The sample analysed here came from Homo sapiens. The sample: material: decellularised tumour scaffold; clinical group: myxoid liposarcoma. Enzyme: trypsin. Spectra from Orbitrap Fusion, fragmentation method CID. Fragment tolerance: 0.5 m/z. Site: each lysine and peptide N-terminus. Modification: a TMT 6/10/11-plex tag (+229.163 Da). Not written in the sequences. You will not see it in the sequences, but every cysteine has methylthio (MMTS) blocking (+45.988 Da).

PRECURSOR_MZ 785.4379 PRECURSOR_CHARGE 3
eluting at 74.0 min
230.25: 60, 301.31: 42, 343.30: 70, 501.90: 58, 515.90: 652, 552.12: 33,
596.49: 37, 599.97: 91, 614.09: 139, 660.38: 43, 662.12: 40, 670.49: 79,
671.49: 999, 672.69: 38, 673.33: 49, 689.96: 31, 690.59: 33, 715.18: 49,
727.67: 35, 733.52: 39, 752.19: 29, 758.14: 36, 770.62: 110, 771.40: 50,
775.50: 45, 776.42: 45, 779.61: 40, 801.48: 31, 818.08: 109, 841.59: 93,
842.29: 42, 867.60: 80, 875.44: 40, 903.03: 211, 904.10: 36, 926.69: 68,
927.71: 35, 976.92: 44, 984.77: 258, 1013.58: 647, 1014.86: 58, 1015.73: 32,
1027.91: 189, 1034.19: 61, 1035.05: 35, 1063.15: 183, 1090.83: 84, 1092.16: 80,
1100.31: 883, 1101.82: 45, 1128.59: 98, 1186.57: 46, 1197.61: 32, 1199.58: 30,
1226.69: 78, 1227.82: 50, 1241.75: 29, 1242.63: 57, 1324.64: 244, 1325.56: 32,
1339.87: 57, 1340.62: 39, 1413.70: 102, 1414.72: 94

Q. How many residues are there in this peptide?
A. Residue count: 18.

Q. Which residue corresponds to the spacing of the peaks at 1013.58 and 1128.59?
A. Difference 115.01, in line with aspartate (D) (residue mass 115.03).

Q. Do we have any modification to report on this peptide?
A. No, nothing to report.

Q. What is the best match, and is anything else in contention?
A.
1. ATTGLKPVDSGCVAYVLR [0.99]

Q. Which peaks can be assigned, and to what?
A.
y9: 1013.58
y10: 1128.59
y12: 1324.64
y13 2+: 841.59
y17 2+: 1027.91
b1: 301.31
b5: 673.33
b6 2+: 515.90
b8: 1226.69
b8 2+: 614.09
b9 2+: 671.49
b10 2+: 715.18
b12 2+: 818.08
b13 2+: 867.60
b14 2+: 903.03
b15 2+: 984.77
b16 2+: 1034.19
b17 2+: 1090.83
parent-H2O 3+: 779.61
y12 iso1: 1325.56

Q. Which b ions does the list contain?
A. b1, b5, b6, b8, b9, b10, b12, b13, b14, b15, b16 and b17.